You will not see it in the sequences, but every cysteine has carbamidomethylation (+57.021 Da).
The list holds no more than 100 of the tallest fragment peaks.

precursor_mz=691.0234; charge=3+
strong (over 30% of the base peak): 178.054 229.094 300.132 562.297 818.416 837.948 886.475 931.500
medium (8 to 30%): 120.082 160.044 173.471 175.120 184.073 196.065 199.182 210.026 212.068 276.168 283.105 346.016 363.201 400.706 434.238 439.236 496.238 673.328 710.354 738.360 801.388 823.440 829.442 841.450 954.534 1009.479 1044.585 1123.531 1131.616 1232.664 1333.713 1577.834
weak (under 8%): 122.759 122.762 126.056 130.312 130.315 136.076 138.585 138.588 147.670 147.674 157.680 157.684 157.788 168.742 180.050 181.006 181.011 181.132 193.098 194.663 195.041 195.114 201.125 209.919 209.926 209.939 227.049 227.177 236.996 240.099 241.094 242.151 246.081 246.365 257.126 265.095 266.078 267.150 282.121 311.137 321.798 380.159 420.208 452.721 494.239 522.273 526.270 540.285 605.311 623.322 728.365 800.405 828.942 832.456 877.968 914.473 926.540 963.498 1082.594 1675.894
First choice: NNAPPPFTTSLLQQQASTR
How sure: confident, 99%
Competing matches: none in contention
Elemental formula: C89H143N27O30 | Calculated monoisotopic mass: 2070.0494 Da | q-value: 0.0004 | Measured neutral mass: 2070.048 Da | Residues the ladder does not order: P6-F7
Annotated peaks:
- 120.082: Imm-F
- 138.588: y2(2+)
- 175.120: y1
- 195.114: int(PP)
- 199.182: int(LL-CO)
- 201.125: int(SL)
- 212.068: b2-NH3
- 227.177: int(LL)
- 229.094: b2
- 242.151: int(LQ)
- 257.126: int(QQ)
- 276.168: y2
- 282.121: b3-H2O
- 283.105: b3-NH3
- 300.132: b3
- 363.201: y3
- 380.159: b4-NH3
- 400.706: y7-H2O(2+)
- 434.238: y4
- 439.236: int(PPPF)
- 494.239: b5
- 540.285: int(PPPFT)
- 562.297: y5
- 673.328: y6-NH3
- 738.360: b7
- 800.405: y7-H2O
- 801.388: y7-NH3
- 818.416: y7
- 828.942: y15-H2O(2+)
- 829.442: y15-NH3(2+)
- 837.948: y15(2+)
- 877.968: y16-NH3(2+)
- 886.475: y16(2+)
- 914.473: y8-NH3
- 931.500: y8
- 1009.479: b10-H2O
- 1044.585: y9
- 1131.616: y10
- 1232.664: y11
- 1333.713: y12
- 1577.834: y14

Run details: In terms of species, the sample is from Candidatus Kuenenia stuttgartensis. The sample: run type: fraction series; strain: CSTR1; material: cell extract; extract: size exclusion fraction F4 (0.5 mL); fraction: F4. The proteins were cleaved with trypsin. The measurements used Orbitrap Fusion as the mass spectrometer and HCD for fragmentation.